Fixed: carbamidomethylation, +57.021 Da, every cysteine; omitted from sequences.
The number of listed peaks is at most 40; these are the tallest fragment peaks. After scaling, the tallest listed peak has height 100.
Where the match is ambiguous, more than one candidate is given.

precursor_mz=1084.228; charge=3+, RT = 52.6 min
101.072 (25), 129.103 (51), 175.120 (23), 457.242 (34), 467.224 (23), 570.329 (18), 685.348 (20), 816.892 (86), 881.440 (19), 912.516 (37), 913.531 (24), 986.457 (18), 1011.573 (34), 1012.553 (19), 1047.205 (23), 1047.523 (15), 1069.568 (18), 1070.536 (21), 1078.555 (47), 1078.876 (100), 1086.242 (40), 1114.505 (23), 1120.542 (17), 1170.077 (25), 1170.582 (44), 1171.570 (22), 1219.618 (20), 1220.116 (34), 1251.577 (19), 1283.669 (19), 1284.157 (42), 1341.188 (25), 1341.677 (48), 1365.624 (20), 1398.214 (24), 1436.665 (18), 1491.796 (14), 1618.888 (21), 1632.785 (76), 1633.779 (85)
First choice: LSQQLDKVVTTNYKPVANHQYNIEYER 0.99
Mods: none
Formula: C144H224N40O46
Bonds covered: 14 of 26
Organism: Homo sapiens
Order not shown by the fragments: L1-Q4, T10-K14, P15-V16, Y21-E24, Y25-E26
Annotated peaks: y1 = 175.120, y3 = 467.224, y7 = 986.457, y8 = 1114.505, y9 = 1251.577, y10 = 1365.624, y11 = 1436.665, y13 = 1632.785, y13++ = 816.892, y18++ = 1120.542, y19++ = 1170.077, y20++ = 1219.618, y21++ = 1283.669, y22++ = 1341.188, b4 = 457.242, b5 = 570.329, b6 = 685.348, b8 = 912.516, b9 = 1011.573, b14 = 1618.888, precursor-NH3+++ = 1078.555, imm. Q = 101.072, y19++ iso1 = 1170.582, y20++ iso1 = 1220.116, y13 iso1 = 1633.779

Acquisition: Sample from Homo sapiens. Recorded for this sample: extract: whole proteome; method: triplex SILAC (light/medium/heavy), basic reversed-phase fractionation, Q Exactive; silac mix: light DMSO, medium lenalidomide 1 uM, heavy lenalidomide 10 uM; fraction: 12. The proteins underwent trypsin digestion. Fragmented by HCD.